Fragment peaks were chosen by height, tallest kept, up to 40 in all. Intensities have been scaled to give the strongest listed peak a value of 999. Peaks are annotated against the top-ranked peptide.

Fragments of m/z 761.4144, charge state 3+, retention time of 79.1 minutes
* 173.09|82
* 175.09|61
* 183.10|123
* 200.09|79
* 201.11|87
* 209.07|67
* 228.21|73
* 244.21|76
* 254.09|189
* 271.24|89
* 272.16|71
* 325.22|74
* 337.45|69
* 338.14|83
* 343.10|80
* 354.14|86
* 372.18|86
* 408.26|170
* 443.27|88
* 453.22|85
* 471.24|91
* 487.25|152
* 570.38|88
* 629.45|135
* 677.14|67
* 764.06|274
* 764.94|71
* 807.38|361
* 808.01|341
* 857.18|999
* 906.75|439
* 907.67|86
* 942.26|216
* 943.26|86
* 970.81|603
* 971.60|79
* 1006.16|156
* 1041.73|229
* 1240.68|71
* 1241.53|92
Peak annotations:
y1	175.09
y5	487.25
y8++	408.26
y12++	629.45
y15++	764.06
y16++	807.38
y17++	857.18
y18++	906.75
y19++	942.26
y20++	970.81
y21++	1006.16
y22++	1041.73
b2	201.11
b4	343.10
b6	471.24
b7	570.38
y12-NH3	1240.68
b2-H2O	183.10
b3-H2O	254.09
b4-H2O	325.22
b6-H2O	453.22
a2	173.09
a5	372.18
a6	443.27
Assignment: VTAAGAVVSGVIPMVDRGDIAAGR [0.99]
Elemental formula: C97H168N30O31S | Precursor error: +0.1 ppm | Intensity explained: 77% | Bonds covered: 12 of 23 | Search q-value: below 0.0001 | Taxon: Mycolicibacterium smegmatis | Order not shown by the fragments: V1-T2, G10-I12, P13-D16, R17-D19, I20-G23

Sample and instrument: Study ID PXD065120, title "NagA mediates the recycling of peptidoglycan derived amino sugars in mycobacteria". Sample from Mycolicibacterium smegmatis. Recorded for this sample: material: whole cells; medium: Middlebrook 7H9; time: mid-exponential phase (OD600 0.8); genotype: nagA deletion mutant. Protein digestion was performed with trypsin. Measured on Orbitrap Fusion. Fragment masses are of low resolution, good to about 0.5 m/z.